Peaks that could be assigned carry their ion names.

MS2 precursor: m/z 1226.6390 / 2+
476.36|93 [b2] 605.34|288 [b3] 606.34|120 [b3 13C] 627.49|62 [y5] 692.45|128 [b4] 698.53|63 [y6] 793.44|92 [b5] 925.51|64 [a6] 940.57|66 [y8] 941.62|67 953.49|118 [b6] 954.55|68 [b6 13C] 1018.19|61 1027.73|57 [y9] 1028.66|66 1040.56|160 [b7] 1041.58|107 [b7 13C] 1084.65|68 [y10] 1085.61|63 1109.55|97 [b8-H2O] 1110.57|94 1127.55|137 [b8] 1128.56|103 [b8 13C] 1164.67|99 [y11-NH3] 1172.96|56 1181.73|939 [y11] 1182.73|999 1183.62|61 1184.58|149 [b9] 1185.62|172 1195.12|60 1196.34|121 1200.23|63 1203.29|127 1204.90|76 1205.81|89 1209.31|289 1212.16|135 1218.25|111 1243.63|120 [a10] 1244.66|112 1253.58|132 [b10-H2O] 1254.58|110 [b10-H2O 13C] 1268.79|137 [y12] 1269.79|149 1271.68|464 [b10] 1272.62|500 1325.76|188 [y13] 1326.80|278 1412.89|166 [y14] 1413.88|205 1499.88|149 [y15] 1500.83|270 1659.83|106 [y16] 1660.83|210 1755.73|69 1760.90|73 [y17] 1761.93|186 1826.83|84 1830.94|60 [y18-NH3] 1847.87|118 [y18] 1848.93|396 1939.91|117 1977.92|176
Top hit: [TMT6plex]-VFESTC[Carbamidomethyl]SSGSPGSNQALLLLR - 0.99
Modifications: a TMT 6/10/11-plex tag on the N-terminus and carbamidomethylation on C6 | Elemental formula: C102[13C]4H175N28[15N]O35S | Share of listed intensity explained: 47% | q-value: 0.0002 | Order not shown by the fragments: V1-F2, N14-Q15, L17-R21

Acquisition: Sample origin: Mus musculus. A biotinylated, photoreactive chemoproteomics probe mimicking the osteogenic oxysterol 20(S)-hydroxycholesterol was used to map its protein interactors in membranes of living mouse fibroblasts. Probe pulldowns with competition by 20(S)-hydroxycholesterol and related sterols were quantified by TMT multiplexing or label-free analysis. Conditions of this sample: strain: NIH3T3; material: cell lysate; extract: biotinylated 20(S)-hydroxycholesterol probe pulldown; method: TMT6plex labelling, real-time search. The peptides result from digestion with trypsin. Fragmentation mode: CID. Fragment m/z values are accurate only to about 0.5.